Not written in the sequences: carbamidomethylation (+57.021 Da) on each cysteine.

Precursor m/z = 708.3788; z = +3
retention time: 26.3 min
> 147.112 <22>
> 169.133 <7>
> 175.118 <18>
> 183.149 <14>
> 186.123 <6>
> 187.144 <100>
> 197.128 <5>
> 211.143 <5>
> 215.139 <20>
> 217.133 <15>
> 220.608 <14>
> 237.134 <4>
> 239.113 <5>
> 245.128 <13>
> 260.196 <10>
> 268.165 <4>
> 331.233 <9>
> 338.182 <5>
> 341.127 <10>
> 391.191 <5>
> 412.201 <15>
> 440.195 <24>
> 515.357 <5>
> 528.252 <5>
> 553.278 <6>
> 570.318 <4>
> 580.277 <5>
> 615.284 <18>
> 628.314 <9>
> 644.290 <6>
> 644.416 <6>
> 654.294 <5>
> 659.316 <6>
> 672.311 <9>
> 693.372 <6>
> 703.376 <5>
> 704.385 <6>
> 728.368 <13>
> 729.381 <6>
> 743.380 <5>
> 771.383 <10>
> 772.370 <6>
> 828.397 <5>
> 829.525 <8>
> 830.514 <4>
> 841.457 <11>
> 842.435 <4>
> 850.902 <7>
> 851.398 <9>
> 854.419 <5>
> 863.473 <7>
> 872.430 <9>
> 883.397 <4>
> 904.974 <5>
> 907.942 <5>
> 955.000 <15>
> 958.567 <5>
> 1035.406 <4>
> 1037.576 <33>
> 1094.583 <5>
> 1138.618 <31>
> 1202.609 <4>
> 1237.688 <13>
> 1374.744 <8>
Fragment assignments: 175.118 y1, 391.191 y3, 528.252 y4, 615.284 y5, 728.368 y6, 841.457 y7, 1037.576 y9, 1138.618 y10, 1237.688 y11, 1374.744 y12, 955.000 y17++, 215.139 b2, 197.128 b2-H2O, 187.144 a2, 237.134 internal-HV, 239.113 internal-TH, 338.182 internal-THV
Possible identities:
1. TITGFQTHVTPVLLSHTDR (confidence 0.99)
Mods: none; Molecular formula: C94H151N27O29; Mass error: -1.2 ppm; Backbone bonds with an ion: 11 of 18; Species: Plasmodium falciparum; Neutral mass: 2122.115 Da; Stretches of unproven order: T1-I2, T3-T7, P11-V12, T17-D18

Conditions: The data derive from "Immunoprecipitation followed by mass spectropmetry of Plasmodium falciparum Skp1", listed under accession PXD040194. Biological source: Plasmodium falciparum 3D7. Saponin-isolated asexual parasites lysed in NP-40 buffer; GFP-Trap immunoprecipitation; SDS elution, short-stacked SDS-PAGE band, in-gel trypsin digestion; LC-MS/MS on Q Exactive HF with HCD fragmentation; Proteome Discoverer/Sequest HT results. Digested with trypsin. MS instrument: Q Exactive HF | fragmentation: HCD.